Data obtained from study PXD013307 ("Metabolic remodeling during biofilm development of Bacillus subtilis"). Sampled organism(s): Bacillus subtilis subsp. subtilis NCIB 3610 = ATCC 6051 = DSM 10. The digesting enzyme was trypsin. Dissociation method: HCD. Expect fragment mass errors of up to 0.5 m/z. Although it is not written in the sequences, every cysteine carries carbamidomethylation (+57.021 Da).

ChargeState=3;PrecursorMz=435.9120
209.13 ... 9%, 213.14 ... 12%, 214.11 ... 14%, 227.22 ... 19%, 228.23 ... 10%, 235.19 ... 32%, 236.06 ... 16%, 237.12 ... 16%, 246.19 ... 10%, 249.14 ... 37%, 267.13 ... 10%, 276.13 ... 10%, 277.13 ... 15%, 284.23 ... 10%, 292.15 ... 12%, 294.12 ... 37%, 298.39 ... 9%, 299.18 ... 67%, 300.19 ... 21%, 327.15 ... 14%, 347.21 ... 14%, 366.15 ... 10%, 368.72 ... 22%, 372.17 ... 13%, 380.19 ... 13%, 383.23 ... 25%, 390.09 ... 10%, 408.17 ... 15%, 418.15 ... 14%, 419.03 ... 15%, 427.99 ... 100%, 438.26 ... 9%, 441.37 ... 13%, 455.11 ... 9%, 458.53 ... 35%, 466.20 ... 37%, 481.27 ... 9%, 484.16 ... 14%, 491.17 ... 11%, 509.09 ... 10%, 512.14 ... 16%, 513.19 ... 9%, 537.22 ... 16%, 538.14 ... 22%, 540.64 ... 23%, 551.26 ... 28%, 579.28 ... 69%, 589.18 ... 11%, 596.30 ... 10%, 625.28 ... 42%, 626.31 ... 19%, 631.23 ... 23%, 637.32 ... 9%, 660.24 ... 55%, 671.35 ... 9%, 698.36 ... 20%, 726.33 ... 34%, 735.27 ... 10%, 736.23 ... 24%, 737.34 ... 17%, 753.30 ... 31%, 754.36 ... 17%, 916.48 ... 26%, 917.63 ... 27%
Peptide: IIYYQLEHVK (secure, 99%)
Elemental formula: C63H96N14O16
Calculated mass: 1304.7129 Da
Precursor mass error: +1.0 ppm
Intensity explained: 20%
Bonds covered: 7 of 9
From protein: Spore coat protein B (cotB, P07789)
Protein positions: 58-67
Organism: Bacillus subtilis
Precursor neutral mass: 1304.714 Da
Ions assigned:
- 625.28: y5
- 458.53: y7^2
- 753.30: y6
- 916.48: y7
- 383.23: y3
- 626.31: y5+i
- 227.22: b2
- 754.36: y6+i
- 512.14: y4
- 372.17: b3-H2O
- 390.09: b3
- 246.19: y2
- 209.13: b2-H2O or y5^3